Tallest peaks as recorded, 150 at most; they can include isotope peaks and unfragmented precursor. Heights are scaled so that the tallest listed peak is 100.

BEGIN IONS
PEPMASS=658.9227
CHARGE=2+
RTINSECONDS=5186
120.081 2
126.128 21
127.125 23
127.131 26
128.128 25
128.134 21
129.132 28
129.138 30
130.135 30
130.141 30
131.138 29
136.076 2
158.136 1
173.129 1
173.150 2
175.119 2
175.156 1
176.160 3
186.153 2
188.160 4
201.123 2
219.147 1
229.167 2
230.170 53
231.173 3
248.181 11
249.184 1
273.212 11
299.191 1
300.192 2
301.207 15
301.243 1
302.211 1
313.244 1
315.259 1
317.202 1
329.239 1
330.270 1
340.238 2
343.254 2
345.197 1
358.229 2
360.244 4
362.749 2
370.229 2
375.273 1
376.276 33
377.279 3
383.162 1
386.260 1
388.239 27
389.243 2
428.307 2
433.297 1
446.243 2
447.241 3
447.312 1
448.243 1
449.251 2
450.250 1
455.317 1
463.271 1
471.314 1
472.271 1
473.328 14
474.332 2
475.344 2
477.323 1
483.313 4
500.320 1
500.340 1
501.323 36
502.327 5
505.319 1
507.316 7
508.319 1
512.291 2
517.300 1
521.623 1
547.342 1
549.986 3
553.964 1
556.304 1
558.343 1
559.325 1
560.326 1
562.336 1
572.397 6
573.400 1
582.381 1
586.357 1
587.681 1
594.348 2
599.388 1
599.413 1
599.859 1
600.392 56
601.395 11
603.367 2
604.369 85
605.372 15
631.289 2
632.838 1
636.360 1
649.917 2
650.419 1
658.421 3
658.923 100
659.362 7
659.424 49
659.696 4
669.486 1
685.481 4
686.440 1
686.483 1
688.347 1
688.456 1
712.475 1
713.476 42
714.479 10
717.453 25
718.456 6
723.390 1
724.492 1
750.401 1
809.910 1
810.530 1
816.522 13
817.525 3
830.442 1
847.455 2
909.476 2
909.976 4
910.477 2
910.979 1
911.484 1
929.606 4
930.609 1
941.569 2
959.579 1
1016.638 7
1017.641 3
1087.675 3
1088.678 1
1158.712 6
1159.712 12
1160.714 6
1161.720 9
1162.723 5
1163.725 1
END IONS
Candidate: [TMT6plex]-ASIVLPMK[TMT6plex]
P(correct): 0.99
Mods: a TMT 6/10/11-plex tag on the N-terminus and a TMT 6/10/11-plex tag on K8
Chemical formula: C55[13C]8H111N11[15N]2O14S
Calculated monoisotopic mass: 1315.8303 Da
Mass error: +0.4 ppm
Explained intensity: 84%
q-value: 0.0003
Matched peaks:
y1 376.276
y2 507.316
y3 604.369
y4 717.453
y5 816.522
y6 929.606
y7 1016.638
b1 301.207
b2 388.239
b3 501.323
b4 600.392
b5 713.476
b6 810.530
b7 941.569
y3-18 586.357
b2-18 370.229
b3-18 483.313
b4-18 582.381
a1 273.212
a2 360.244
a3 473.328
a4 572.397
a5 685.481
parent-18^2+ 649.917
parent^2+ 658.923
internal SI-28 173.129
internal SI 201.123
internal SIV 300.192
cleaved tag 230.170
reporter 126.128
reporter 127.125
reporter 127.131
reporter 128.128
reporter 128.134
reporter 129.132
reporter 129.138
reporter 130.135
reporter 130.141
reporter 131.138
cleaved tag isotope 231.173
b1 isotope 302.211
y1 isotope 377.279
b2 isotope 389.243
a3 isotope 474.332
b3 isotope 502.327
y2 isotope 508.319
a4 isotope 573.400
b4 isotope 601.395
y3 isotope 605.372
parent-18^2+ isotope 650.419
parent^2+ isotope 659.424
a5 isotope 686.483
b5 isotope 714.479
y4 isotope 718.456
y5 isotope 817.525
y6 isotope 930.609
y7 isotope 1017.641

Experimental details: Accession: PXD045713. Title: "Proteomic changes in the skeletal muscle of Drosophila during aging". In terms of species, the sample is from Drosophila melanogaster. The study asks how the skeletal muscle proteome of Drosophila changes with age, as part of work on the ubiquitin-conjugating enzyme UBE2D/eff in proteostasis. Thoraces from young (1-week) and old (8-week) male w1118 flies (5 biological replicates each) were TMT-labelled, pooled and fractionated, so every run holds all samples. Cleavage enzyme: trypsin. MS/MS on Orbitrap Fusion, fragmentation by HCD.